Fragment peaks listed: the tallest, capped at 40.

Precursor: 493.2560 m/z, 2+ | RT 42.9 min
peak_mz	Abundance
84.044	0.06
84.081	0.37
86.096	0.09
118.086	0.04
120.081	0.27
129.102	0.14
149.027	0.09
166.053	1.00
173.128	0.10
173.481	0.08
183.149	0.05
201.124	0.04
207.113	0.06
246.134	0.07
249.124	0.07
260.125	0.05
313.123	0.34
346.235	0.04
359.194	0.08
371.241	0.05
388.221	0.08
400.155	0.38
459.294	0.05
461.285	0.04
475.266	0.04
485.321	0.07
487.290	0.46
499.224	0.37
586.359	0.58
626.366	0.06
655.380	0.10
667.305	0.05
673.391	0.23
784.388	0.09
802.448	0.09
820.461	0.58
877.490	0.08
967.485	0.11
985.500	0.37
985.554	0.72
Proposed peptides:
- KTSAVVSFM[Oxidation] (near certain)
Mods: oxidation on M9 | Precursor error: +2.5 ppm | Intensity explained: 72% | Cleavages seen: 5 of 8 | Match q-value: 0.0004 | Protein's organism: Homo sapiens | Observed mass: 984.497 Da | Residues the ladder does not order: K1-A4
Assigned peaks: 166.053 -> y1 | 586.359 -> b6 | 820.461 -> b8 | 487.290 -> b5 | 400.155 -> y3 | 985.500 -> parent | 499.224 -> y4 | 84.081 -> imm. K-NH3 | 313.123 -> y2 | 120.081 -> imm. F | 673.391 -> b7 | 655.380 -> b7-H2O | 802.448 -> b8-H2O | 359.194 -> int TSAV | 388.221 -> b4 | 249.124 -> y2-CH4SO | 260.125 -> int TSA | 459.294 -> a5

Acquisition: The sample originates from Homo sapiens. Sample details: run type: fraction series; strain: SK-N-MC expressing HLA-A*02:01; material: cells; health: Ewing sarcoma; treatment: untreated; extract: HLA class I peptides (bb7.2 immunoprecipitation); fraction: 2. Data were acquired on peptides that had not been treated with a protease. The mass spectrometer was Orbitrap Fusion.